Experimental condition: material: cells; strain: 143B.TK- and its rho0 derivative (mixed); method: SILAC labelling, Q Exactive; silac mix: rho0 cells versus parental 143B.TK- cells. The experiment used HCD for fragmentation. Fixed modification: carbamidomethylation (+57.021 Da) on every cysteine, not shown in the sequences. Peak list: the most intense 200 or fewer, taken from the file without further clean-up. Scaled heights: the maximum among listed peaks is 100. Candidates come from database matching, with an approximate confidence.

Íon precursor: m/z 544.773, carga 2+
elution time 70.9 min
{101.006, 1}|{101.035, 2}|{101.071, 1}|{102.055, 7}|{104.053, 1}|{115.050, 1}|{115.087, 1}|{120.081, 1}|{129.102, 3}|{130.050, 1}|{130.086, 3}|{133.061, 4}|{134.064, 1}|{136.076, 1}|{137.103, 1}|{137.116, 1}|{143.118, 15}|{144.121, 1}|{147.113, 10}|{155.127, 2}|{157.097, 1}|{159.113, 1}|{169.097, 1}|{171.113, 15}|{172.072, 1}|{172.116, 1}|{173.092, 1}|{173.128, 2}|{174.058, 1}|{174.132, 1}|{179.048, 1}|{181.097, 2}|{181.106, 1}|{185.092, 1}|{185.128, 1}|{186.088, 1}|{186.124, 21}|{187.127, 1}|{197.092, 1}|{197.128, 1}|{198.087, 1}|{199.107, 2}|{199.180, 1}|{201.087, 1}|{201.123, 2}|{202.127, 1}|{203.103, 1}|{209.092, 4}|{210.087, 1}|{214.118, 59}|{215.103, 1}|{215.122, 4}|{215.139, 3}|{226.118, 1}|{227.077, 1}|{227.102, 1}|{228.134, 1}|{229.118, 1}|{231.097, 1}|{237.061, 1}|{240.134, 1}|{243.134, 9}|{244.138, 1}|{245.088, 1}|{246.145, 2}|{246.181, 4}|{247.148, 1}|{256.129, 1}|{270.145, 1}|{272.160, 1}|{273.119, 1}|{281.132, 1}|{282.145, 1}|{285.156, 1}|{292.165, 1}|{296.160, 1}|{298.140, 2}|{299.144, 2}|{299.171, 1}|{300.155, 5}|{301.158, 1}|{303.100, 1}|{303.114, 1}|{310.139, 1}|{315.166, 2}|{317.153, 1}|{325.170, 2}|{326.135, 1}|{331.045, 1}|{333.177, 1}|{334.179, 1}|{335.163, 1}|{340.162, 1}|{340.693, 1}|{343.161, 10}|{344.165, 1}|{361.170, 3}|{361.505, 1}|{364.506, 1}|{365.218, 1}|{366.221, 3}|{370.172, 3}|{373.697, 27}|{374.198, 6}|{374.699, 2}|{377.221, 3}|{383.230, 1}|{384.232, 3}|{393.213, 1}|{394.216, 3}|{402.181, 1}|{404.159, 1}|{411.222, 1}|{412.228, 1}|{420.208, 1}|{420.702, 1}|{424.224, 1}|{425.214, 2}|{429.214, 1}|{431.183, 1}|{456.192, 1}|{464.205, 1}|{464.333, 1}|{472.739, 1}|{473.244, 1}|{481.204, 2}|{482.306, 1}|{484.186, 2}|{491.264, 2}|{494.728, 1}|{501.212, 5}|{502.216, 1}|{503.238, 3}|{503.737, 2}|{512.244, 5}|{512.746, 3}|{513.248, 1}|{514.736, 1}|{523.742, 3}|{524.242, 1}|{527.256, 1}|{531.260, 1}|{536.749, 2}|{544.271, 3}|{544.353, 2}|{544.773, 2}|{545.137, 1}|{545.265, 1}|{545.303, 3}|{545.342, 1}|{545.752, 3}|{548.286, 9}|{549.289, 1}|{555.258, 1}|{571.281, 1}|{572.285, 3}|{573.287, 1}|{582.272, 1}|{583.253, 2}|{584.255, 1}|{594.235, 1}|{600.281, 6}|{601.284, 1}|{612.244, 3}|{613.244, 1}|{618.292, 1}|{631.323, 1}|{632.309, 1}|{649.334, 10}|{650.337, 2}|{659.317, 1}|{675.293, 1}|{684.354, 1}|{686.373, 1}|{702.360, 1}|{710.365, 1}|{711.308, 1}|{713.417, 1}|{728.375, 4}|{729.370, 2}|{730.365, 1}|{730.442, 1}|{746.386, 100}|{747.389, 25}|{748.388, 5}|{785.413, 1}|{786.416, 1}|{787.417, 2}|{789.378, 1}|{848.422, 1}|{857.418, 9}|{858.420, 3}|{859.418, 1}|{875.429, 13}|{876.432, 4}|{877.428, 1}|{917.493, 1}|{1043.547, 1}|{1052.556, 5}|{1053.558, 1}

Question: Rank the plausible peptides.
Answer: [Carbamyl]-GIEPTGNMVK (firm, 99%)

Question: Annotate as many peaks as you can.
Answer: 746.386 [y7] | 214.118 [b2] | 373.697 [y7 2+] | 747.389 [y7 13C] | 186.124 [a2] | 171.113 [internal PT-CO] | 875.429 [y8] | 649.334 [y6] | 147.113 [y1] | 343.161 [b3] | 857.418 [y8-H2O] | 548.286 [y5] | 243.134 [internal IE] | 102.055 [imm(E)] | 374.198 [y7 2+ 13C] | 600.281 [internal PTGNMV] | 748.388 [y7 13C2] | 501.212 [internal PTGNM] | 876.432 [y8 13C] | 728.375 [y7-H2O] | 209.092 [internal EP-H2O] | 215.122 [b2 13C] | 246.181 [y2] | 129.102 [y1-H2O] | 858.420 [y8-H2O 13C] | 377.221 [y3] | 130.086 [y1-NH3] | 370.172 [internal PTGN] | 215.139 [internal IE-CO] | 491.264 [y4] | 181.097 [internal PT-H2O] | 544.773 [parent 2+] | 315.166 [a3] | 325.170 [y6 2+] | 650.337 [y6 13C] | 101.035 [b1] | 199.107 [internal PT] | 374.699 [y7 2+ 13C2] | 549.289 [y5 13C] | 172.072 [internal GN] | 273.119 [internal TGN] | 601.284 [internal PTGNMV 13C] | 187.127 [a2 13C] | 502.216 [internal PTGNM 13C] | 877.428 [y8 13C2] | 859.418 [y8-H2O 13C2] | 104.053 [imm(M)] | 531.260 [y5-NH3] | 631.323 [y6-H2O] | 172.116 [internal PT-CO 13C] | 632.309 [y6-NH3] | 404.159 [internal TGNM] | 256.129 [internal PTG] | 244.138 [internal IE 13C] | 344.165 [b3 13C] | 429.214 [y8-H2O 2+] | 227.102 [internal EP] | 402.181 [internal GNMV] | 303.114 [internal GNM]

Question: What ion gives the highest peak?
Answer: The identity of the m/z 746.386 peak is y7: the last 7 residues (PTGNMVK), charge 1+.